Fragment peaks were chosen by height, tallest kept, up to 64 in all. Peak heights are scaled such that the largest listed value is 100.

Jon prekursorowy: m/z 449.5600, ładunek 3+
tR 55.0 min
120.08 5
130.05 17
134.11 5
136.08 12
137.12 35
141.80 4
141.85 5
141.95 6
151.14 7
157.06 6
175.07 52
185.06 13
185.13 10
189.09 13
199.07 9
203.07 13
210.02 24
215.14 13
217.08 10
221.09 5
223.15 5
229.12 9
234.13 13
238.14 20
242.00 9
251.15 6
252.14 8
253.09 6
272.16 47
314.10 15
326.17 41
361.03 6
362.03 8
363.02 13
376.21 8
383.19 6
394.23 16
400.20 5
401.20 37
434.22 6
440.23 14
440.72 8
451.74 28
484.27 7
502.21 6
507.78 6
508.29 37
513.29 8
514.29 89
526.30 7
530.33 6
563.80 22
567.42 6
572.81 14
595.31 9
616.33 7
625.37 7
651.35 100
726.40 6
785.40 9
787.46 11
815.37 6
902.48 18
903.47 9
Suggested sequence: DSELDK[Label:13C(6)15N(2)]HLESR[Label:13C(6)15N(4)] - almost certain
Modifications: a heavy SILAC label on K6 and a heavy SILAC label on R11
Chemical formula: C42[13C]12H89N11[15N]6O22
Calculated monoisotopic mass: 1345.6593 Da
Error: -0.8 ppm
Explained intensity: 65%
Cleavages seen: 10 of 10
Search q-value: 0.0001
Protein: Protein phosphatase 1B (PPM1B, O75688)
Ion assignments:
- 185.13: y1
- 272.16: y2
- 401.20: y3
- 514.29: y4
- 651.35: y5
- 326.17: y5²⁺
- 787.46: y6
- 394.23: y6²⁺
- 902.48: y7
- 451.74: y7²⁺
- 508.29: y8²⁺
- 572.81: y9²⁺
- 616.33: y10²⁺
- 203.07: b2
- 383.19: y3-H2O
- 563.80: y9-H2O²⁺
- 185.06: b2-H2O
- 314.10: b3-H2O
- 815.37: b7-H2O
- 175.07: a2
- 189.09: SE-CO internal
- 199.07: SE-H2O internal
- 217.08: SE internal
- 223.15: HL-CO internal
- 229.12: LD internal
- 251.15: HL internal
- 252.14: DK[Label:13C(6)15N(2)] internal

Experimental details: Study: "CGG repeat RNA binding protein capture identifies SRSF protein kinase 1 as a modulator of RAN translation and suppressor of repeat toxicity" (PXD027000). Species: Homo sapiens. Recorded for this sample: strain: HEK293T; material: cells; extract: FLAG pull-down of PP7-tagged RNA. Protein cleavage by trypsin. Acquisition details: instrument Orbitrap Fusion, fragmentation HCD.